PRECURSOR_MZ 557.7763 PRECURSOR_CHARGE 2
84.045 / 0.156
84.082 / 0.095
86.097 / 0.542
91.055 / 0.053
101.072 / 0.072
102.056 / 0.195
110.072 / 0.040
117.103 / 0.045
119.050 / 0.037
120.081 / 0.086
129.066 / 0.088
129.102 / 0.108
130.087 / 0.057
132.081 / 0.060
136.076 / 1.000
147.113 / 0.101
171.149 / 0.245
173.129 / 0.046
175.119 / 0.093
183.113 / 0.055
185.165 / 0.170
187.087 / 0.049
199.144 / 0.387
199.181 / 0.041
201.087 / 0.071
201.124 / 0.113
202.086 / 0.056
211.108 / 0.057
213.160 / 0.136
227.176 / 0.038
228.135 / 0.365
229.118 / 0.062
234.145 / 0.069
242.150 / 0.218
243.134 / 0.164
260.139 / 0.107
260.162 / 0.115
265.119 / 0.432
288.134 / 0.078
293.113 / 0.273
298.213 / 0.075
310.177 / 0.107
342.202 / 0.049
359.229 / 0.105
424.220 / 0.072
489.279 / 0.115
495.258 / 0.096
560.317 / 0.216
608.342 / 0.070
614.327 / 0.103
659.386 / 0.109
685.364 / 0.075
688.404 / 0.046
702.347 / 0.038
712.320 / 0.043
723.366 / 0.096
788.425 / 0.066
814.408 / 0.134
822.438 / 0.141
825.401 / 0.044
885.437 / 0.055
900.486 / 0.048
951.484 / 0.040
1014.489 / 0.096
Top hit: YEVDIANYK (prob. 99%)
Mods: none
Elemental formula: C51H75N11O17
Error: +3.4 ppm
Explained intensity: 44%
Bond coverage: 8 of 8
Precursor neutral mass: 1113.538 Da
Fragment ions:
147.113,y1+
310.177,y2+
424.220,y3+
495.258,y4+
608.342,y5+
723.366,y6+
822.438,y7+
951.484,y8+
293.113,b2+
129.102,y1-H2O+
130.087,y1-NH3+
265.119,a2+
84.045,Imm-E-H2O
84.082,Imm-K-NH3
86.097,Imm-L/I
102.056,Imm-E
136.076,Imm-Y

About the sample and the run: Digestion: trypsin. Fragmentation was done with HCD.